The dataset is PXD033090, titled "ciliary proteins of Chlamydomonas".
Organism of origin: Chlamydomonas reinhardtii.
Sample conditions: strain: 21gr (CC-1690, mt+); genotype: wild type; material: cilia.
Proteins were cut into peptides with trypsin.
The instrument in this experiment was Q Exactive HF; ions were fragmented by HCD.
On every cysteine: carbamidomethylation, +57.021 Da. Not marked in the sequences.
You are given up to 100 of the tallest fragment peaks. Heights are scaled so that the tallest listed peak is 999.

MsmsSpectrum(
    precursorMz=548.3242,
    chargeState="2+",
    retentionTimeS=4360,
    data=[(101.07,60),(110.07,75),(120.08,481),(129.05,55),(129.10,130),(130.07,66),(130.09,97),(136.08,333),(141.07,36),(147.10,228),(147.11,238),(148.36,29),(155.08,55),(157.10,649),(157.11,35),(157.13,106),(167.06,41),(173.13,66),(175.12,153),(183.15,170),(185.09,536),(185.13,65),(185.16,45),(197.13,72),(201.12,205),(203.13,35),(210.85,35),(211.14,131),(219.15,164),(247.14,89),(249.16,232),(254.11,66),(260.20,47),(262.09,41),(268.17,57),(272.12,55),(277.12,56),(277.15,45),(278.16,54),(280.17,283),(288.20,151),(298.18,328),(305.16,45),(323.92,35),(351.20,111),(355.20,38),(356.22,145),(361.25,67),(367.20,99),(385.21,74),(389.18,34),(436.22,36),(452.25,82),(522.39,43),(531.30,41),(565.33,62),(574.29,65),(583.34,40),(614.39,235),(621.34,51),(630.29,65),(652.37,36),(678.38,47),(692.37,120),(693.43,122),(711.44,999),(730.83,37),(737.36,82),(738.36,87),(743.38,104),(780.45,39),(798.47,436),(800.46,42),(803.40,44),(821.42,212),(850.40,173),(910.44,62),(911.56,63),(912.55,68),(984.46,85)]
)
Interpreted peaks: 129.10 [y1-H2O+] | 130.09 [y1-NH3+] | 147.11 [y1+] | 155.08 [int. PG] | 157.10 [a2+] | 173.13 [int. LS-CO] | 183.15 [int. PL-CO] | 185.09 [b2+] | 201.12 [int. LS] | 211.14 [int. PL] | 260.20 [y2+] | 280.17 [b3-H2O+] | 298.18 [b3+] | 351.20 [int. PPGV] | 355.20 [int. PGVT] | 356.22 [y7++] | 361.25 [y3+] | 367.20 [b4-H2O+] | 385.21 [b4+] | 452.25 [int. PPGVT] | 565.33 [int. PPGVTI] | 614.39 [y6+] | 693.43 [y7-H2O+] | 711.44 [y7+] | 780.45 [y8-H2O+] | 798.47 [y8+] | 911.56 [y9+]
Peptide: SPLSPPGVTIK
Estimated confidence: very high
Elemental formula: C50H86N12O15
Calculated mass: 1094.6336 Da
Precursor error: +0.3 ppm
Intensity explained: 54%
Protein match: Uncharacterized protein (CHLRE_12g511300v5, A0A2K3D2J5)
Precursor neutral mass: 1094.634 Da
Order not fixed by the main ion series: S1-P2, P6-V8